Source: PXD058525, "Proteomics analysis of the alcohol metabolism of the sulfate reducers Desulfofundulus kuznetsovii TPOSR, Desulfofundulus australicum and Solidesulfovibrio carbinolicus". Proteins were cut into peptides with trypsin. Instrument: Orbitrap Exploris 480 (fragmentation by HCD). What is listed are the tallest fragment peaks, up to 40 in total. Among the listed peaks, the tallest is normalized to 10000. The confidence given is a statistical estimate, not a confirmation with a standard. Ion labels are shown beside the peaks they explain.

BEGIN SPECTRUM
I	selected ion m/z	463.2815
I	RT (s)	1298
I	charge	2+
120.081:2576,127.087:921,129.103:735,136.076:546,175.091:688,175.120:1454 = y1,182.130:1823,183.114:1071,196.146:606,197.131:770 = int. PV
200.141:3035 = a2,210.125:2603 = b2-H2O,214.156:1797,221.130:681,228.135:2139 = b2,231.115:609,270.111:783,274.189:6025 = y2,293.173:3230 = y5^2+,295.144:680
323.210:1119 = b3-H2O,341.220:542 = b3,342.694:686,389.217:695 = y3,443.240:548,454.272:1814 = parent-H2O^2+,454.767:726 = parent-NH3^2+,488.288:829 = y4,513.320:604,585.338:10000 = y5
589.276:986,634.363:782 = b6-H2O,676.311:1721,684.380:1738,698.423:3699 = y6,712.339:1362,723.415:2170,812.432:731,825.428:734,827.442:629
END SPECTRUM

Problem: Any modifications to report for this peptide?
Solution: No, there is none to report.

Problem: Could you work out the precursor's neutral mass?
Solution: 924.548 Da, the result of (m/z minus 1.00728) times 2.

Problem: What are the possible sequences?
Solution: QVIPVDVR, 99%

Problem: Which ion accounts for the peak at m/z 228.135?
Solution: What appears at m/z 228.135 is b2, namely the first 2 residues (QV), charge 1+.

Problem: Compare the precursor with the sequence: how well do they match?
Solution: That is an error of +9.9 ppm, since the calculated m/z is 463.2769.

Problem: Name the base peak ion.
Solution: m/z 585.338 represents y5, namely the last 5 residues (PVDVR), charge 1+.

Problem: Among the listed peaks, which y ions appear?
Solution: y1, y2, y3, y4, y5 and y6.